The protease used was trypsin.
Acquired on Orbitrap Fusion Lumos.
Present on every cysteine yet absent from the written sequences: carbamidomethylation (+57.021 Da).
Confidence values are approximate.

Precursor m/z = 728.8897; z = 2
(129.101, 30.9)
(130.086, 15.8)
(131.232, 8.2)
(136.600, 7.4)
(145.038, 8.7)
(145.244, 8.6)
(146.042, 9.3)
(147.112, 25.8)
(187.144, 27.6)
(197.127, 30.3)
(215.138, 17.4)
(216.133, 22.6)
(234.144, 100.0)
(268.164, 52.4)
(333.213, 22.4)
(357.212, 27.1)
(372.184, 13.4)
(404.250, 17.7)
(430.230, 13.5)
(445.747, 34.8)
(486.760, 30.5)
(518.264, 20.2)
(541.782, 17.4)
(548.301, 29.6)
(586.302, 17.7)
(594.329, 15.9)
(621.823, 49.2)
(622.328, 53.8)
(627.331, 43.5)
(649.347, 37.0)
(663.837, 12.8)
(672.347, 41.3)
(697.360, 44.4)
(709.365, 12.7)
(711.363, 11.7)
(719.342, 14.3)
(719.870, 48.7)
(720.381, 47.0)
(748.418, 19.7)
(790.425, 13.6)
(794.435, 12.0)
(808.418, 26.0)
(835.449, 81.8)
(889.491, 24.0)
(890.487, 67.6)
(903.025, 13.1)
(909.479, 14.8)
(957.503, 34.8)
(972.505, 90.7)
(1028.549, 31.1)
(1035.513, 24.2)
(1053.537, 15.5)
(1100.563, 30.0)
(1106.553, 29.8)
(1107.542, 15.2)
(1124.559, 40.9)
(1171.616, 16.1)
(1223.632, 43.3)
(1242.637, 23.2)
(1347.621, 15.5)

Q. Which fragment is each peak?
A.
ion	m/z
y1-H2O	129.101
y1-NH3	130.086
y1	147.112
a2	187.144
b2-H2O	197.127
b2	215.138
y2-H2O	216.133
y2	234.144
b3-H2O	268.164
y3	333.213
b4	357.212
internal TAAQ	372.184
y4	404.250
y10 2+	486.760
b11-H2O 2+	518.264
y11-H2O 2+	541.782
y6	548.301
y12 2+	586.302
a6	594.329
y13 2+	621.823
b6	622.328
y7	649.347
y14-NH3 2+	663.837
y14 2+	672.347
b7	709.365
precursor-NH3 2+	720.381
y8	748.418
y9	835.449
b9	909.479
y10	972.505
b11-H2O	1035.513
b11	1053.537
y11	1100.563
b12-H2O	1106.553
b12-NH3	1107.542
b12	1124.559
b13	1223.632
y13	1242.637

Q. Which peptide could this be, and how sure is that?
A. ITAAQHSVTGSAVSK
Confidence: 0.99